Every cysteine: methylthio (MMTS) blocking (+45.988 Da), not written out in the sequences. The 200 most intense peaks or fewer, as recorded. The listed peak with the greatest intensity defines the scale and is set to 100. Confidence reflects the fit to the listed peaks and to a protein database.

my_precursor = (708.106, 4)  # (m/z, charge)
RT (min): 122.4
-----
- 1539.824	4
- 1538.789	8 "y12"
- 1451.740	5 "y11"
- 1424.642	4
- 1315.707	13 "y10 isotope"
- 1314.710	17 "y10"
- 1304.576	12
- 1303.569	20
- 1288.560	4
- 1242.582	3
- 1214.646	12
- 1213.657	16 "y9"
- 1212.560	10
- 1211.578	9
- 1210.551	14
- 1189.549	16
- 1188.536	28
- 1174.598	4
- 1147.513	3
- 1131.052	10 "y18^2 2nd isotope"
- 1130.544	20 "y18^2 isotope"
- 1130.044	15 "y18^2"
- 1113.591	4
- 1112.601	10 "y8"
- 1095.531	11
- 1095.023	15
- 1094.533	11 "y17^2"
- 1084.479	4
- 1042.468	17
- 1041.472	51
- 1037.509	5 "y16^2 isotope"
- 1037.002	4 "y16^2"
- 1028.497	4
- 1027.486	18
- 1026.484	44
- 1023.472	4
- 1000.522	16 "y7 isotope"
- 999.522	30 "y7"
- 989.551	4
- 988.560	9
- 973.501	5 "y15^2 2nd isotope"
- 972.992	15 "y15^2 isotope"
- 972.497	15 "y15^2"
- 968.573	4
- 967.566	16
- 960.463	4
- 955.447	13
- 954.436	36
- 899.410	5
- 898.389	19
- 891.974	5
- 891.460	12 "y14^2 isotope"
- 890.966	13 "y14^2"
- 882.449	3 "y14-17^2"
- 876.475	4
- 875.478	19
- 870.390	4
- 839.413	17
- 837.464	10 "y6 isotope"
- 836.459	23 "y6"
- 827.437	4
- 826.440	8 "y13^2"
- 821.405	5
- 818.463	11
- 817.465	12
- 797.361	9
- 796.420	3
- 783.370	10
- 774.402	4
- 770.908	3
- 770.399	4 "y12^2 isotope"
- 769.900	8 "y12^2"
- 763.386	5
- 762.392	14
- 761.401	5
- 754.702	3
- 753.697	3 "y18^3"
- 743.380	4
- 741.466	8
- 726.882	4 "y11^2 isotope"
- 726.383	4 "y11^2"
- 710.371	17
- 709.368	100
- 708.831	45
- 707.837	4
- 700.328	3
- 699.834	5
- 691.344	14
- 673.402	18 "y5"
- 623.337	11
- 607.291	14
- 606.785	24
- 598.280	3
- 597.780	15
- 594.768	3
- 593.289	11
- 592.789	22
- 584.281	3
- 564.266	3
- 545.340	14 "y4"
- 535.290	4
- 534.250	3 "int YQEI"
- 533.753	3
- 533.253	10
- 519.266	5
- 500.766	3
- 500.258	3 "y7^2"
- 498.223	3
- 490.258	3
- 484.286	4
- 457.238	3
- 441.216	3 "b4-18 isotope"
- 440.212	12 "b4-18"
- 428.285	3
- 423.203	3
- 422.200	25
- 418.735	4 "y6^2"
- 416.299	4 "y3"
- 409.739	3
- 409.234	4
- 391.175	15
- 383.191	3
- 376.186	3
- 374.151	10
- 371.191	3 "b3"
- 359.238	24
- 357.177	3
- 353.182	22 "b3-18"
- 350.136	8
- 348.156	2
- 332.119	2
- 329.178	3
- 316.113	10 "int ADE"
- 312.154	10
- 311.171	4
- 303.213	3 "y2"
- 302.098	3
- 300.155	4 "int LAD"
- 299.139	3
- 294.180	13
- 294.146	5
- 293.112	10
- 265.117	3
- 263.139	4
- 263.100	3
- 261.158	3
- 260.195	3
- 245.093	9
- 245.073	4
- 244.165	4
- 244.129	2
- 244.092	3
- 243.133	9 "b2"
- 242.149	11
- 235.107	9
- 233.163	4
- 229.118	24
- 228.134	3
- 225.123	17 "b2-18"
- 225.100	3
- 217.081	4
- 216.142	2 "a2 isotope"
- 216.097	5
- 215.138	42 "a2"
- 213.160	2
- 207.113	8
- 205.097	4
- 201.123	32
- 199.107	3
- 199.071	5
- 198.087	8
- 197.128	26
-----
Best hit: ELQSLADEYELSHTTIYYQEIKR (confidence 99%)
Molecular formula: C126H193N31O43 | Monoisotopic mass: 2828.3869 Da | Cleavages seen: 19 of 22 | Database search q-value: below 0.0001 | Protein match: Alpha-1,3/1,6-mannosyltransferase ALG2 (ALG2, P43636) | Position in protein: 271-293 | Species: Saccharomyces cerevisiae | Precursor neutral mass: 2828.395 Da | Order taken from the database: E1-L2, S4-L5, K22-R23

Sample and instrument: The sample is from Saccharomyces cerevisiae. The sample: material: whole cell lysate, affinity pulldown eluate; medium: YPD; time: mid-exponential phase. The protein sample was treated with trypsin for digestion. Instrument of acquisition: Q Exactive.